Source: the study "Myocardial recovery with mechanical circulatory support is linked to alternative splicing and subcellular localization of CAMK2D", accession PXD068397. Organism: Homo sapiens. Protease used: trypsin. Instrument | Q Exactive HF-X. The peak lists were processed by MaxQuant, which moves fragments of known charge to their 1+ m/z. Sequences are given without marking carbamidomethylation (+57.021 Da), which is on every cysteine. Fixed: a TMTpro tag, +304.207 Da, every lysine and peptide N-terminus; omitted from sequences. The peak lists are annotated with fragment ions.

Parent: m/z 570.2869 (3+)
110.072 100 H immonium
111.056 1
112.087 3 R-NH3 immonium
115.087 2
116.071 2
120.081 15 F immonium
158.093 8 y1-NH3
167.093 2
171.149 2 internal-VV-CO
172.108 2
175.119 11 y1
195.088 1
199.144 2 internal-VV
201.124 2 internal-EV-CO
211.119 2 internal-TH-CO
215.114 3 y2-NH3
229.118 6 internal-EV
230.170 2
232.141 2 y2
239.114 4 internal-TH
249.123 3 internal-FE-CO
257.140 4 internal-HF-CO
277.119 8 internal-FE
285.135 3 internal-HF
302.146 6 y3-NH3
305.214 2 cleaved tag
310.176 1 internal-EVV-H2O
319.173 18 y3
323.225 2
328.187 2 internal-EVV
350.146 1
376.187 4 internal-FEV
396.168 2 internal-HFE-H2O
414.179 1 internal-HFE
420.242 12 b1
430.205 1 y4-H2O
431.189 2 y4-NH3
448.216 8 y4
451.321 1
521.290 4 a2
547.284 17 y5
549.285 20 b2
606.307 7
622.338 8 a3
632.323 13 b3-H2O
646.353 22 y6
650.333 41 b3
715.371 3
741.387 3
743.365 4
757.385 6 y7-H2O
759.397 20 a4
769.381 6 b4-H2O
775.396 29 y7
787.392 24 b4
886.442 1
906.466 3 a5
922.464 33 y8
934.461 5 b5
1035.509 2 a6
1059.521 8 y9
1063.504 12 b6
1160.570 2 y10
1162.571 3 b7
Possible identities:
#1 DETHFEVVESGR | 0.99
PTMs: only the fixed ones
Chemical formula: C67[13C]7H114N18[15N]2O26
Theoretical neutral mass: 1707.8389 Da
Mass error: +0.0 ppm
Share of listed intensity explained: 93%
Precursor neutral mass: 1707.839 Da
Order not shown by the fragments: none